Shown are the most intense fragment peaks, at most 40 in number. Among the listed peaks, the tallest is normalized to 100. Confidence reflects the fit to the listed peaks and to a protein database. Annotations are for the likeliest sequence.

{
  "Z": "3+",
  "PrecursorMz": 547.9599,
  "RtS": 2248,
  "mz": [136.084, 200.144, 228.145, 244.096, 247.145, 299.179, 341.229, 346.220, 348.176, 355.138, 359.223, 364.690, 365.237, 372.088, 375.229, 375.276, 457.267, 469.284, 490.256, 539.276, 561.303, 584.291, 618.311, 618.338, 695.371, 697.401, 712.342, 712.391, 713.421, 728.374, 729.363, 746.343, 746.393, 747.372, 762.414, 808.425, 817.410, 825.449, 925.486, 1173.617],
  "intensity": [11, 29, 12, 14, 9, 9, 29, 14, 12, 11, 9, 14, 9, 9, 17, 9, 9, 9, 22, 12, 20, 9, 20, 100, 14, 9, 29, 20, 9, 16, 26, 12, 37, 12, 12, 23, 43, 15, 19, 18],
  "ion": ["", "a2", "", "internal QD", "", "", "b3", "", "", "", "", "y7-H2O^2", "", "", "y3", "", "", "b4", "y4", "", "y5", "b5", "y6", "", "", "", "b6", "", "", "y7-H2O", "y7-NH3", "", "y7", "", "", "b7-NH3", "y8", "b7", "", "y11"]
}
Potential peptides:
#1 NLLQDQLAQGADVTR, 0.99
Elemental formula: C68H116N22O25; Mass error: +5.9 ppm; Matched intensity: 53%; Bond coverage: 10 of 14; Measured neutral mass: 1640.858 Da; Stretches of unproven order: N1-L3, V13-R15

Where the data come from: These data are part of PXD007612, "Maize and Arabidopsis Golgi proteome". The study's record names Arabidopsis thaliana and Zea mays. The peptides come from proteins digested with trypsin. Data acquired on TripleTOF 5600.